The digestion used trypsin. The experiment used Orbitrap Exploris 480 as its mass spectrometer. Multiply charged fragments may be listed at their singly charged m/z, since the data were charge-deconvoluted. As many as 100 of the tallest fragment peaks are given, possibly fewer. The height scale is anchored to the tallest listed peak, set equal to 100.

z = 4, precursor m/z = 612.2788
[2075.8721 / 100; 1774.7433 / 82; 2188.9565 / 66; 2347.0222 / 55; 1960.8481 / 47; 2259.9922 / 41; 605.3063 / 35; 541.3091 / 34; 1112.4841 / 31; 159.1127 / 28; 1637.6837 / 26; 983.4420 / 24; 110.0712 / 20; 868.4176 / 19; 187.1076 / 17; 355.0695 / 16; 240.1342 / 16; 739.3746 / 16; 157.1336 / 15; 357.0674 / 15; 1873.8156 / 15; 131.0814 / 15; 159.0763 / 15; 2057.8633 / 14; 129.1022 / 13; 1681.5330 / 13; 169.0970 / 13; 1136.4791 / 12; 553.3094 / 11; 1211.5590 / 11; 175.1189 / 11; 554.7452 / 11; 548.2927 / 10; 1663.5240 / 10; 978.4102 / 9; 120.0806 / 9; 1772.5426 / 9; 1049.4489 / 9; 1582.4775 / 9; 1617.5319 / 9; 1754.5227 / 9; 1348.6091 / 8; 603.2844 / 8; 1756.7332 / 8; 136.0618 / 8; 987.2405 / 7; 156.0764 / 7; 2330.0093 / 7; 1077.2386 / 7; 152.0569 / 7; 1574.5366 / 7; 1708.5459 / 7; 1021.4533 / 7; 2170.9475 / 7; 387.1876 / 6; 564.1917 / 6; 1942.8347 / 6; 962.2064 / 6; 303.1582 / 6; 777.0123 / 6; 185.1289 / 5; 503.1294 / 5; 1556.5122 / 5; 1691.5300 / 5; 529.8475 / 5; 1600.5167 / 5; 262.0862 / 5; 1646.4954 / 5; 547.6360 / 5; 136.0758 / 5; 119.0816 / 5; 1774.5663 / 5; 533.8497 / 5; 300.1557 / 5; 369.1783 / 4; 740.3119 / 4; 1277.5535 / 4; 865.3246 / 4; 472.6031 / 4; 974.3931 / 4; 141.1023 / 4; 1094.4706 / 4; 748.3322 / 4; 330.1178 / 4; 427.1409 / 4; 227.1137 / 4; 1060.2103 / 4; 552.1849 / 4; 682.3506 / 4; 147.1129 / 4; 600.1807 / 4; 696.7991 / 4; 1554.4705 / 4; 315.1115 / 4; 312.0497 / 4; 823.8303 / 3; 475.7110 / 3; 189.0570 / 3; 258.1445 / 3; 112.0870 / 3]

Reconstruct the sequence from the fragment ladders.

Precursor m/z 612.2788 at 4+ works out to 2445.086 Da neutral mass.

From a start of water plus a proton (19.018), the y ions read from the C-terminal end:
y1 147.1129: +128.0951 = K
y(n) 553.3094: +406.1965 = a stretch of undetermined residues
y(n) 682.3506: +129.0412 = E
y(n) 739.3746: +57.0240 = G
y(n) 868.4176: +129.0430 = E
y(n) 983.4420: +115.0244 = D
y(n) 1112.4841: +129.0421 = E
y(n) 1211.5590: +99.0749 = V
y(n) 1348.6091: +137.0501 = H
y(n) 1637.6837: +289.0746 = a mass that would fit C(+57.02) + E
y(n) 1774.7433: +137.0596 = H
y(n) 1873.8156: +99.0723 = V
y(n) 1960.8481: +87.0325 = S
y(n) 2075.8721: +115.0240 = perhaps D
y(n) 2188.9565: +113.0844 = L/I
y(n) 2259.9922: +71.0357 = A
y(n) 2347.0222: +87.0300 = S
End of the y ladder to MH+: 99.07 = V

b ladder (N-terminus first), start = proton (1.007):
b2 187.1076: +186.1003 = a mass that would fit S + V
b3 258.1445: +71.0369 = A

Result: VSAL[gap 115.0240]SVH[gap 289.0746]HVEDEGE[gap 406.1965]K, incomplete where a mass is shown. I and L are not distinguished.

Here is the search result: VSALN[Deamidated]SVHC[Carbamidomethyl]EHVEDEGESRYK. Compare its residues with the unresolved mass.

- N[Deamidated]: calculated 115.027, observed 115.0240
- C[Carbamidomethyl]E: calculated 289.073, observed 289.0746
- SRY: calculated 406.196, observed 406.1965
Calculated mass 2445.087 Da; observed 2445.086 Da.

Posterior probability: 95%
Annotated peaks: 147.11 -> y1, 553.31 -> y4, 682.35 -> y5, 739.37 -> y6, 868.42 -> y7, 983.44 -> y8, 1112.48 -> y9, 1211.56 -> y10, 1348.61 -> y11, 1637.68 -> y13, 1774.74 -> y14, 1873.82 -> y15, 1960.85 -> y16, 2075.87 -> y17, 2188.96 -> y18, 2259.99 -> y19, 2347.02 -> y20, 187.11 -> b2, 258.14 -> b3, 129.10 -> y1-H2O, 1094.47 -> y9-H2O, 1756.73 -> y14-H2O, 1942.83 -> y16-H2O, 2057.86 -> y17-H2O, 2170.95 -> y18-H2O, 2330.01 -> y20-NH3, 169.10 -> b2-H2O, 240.13 -> b3-H2O, 159.11 -> a2, 131.08 -> internal-SA-CO, 157.13 -> internal-AL-CO, 159.08 -> internal-SA, 185.13 -> internal-AL, 300.16 -> internal-ALN[Deamidated], 387.19 -> internal-SALN[Deamidated], 427.14 -> internal-HC[Carbamidomethyl]E, 110.07 -> H immonium, 112.09 -> R-NH3 immonium, 136.08 -> Y immonium